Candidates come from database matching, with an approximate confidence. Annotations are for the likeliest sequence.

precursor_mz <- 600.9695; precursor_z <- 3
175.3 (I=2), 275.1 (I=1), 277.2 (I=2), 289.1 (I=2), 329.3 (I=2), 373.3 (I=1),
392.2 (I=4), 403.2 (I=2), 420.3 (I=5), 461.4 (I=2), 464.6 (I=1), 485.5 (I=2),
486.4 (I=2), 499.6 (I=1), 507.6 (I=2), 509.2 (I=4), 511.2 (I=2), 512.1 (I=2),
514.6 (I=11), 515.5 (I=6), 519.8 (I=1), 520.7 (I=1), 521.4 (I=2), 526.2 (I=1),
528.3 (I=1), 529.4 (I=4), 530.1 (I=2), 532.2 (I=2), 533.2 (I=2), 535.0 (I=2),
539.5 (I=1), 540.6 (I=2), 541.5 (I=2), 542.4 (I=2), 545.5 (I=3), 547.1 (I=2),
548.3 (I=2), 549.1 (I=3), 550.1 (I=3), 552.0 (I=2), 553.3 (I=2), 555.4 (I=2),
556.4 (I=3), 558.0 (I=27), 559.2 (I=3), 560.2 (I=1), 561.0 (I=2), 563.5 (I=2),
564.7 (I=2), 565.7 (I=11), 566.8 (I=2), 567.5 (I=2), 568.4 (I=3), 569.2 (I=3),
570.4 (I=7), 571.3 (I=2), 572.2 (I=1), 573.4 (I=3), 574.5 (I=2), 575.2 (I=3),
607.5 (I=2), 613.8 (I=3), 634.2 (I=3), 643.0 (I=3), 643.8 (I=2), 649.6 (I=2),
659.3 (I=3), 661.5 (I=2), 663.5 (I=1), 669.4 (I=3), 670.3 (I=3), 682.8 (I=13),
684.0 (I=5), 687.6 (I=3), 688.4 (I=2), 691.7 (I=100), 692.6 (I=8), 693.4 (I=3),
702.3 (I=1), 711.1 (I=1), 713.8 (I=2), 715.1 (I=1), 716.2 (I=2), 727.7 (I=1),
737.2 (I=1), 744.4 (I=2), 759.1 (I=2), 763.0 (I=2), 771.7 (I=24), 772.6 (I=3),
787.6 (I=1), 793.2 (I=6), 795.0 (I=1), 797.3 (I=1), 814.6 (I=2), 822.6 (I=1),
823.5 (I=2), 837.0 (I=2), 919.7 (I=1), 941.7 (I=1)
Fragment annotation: 558.0 is y10++, 643.0 is y12++ +AV, 691.7 is y13++ +P, 771.7 is y14++ +C(cam), 514.6 is y14+++, 420.3 is b4, 687.6 is b7 +PAV, 682.8 is y13-H2O++, 570.4 is b6-H2O, 669.4 is b7-H2O, 571.3 is b6-H2O 13C, 688.4 is b7 13C
Peptide call: AGMC(cam)PAVGSSPTRPTRR (99%)
PTMs: carbamidomethylation on C4; Elemental formula: C72H125N27O23S2; Calculated monoisotopic mass: 1799.8883 Da; Protein match: WAP four-disulfide core domain 2 (WFDC2, A0A8V0YTD7); Residues: 59-75

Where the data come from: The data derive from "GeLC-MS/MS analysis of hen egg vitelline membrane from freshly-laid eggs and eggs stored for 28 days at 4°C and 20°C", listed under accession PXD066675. The origin of the sample is Gallus gallus. Sample conditions: strain: Lohmann Tradition laying hens; material: egg vitelline membrane; time: 28 days storage; treatment: storage at 4 °C. Proteolysis was carried out with trypsin. Instrument | LTQ Orbitrap Velos. Fragment m/z values are accurate only to about 0.5.